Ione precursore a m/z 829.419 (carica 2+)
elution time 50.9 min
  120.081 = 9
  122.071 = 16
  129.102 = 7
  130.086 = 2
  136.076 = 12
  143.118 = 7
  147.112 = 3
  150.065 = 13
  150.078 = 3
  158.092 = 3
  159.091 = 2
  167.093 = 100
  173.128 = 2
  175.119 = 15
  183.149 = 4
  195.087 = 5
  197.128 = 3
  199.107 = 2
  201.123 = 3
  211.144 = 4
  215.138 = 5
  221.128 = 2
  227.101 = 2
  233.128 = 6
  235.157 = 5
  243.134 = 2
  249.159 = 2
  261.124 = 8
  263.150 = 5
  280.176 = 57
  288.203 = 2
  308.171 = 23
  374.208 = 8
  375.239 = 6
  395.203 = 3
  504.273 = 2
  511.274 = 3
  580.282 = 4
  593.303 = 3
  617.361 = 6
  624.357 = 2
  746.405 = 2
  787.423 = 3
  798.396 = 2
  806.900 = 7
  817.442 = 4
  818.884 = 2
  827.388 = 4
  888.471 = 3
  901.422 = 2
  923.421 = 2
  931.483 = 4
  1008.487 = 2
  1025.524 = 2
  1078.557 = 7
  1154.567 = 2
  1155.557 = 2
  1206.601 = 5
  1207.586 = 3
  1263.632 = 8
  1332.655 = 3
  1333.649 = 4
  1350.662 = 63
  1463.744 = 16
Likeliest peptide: (cam)-HISGQFNAELESIR (uncertain); else H(cam)ISGQFNAELESIR (outside chance)
Too few site-determining ions to place the modification firmly.
Taxon: Escherichia coli
Peak assignments for the first candidate:
- immonium F, 120.081
- y1-NH3, 158.092
- a1, 167.093
- internal-IS-CO, 173.128
- y1, 175.119
- b1, 195.087
- internal-IS, 201.123
- internal-EL-CO, 215.138
- internal-EL, 243.134
- a2, 280.176
- y2, 288.203
- b2, 308.171
- y3, 375.239
- b3, 395.203
- y4, 504.273
- b5, 580.282
- y5, 617.361
- y6, 746.405
- y7, 817.442
- y8, 931.483
- y9, 1078.557
- b10, 1154.567
- y10, 1206.601
- y11, 1263.632
- y12-H2O, 1332.655
- y12-NH3, 1333.649
- y12, 1350.662
- y13, 1463.744

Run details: The specimen is from Escherichia coli. Proteolytic enzyme: trypsin. Acquisition details: instrument Q Exactive, fragmentation HCD.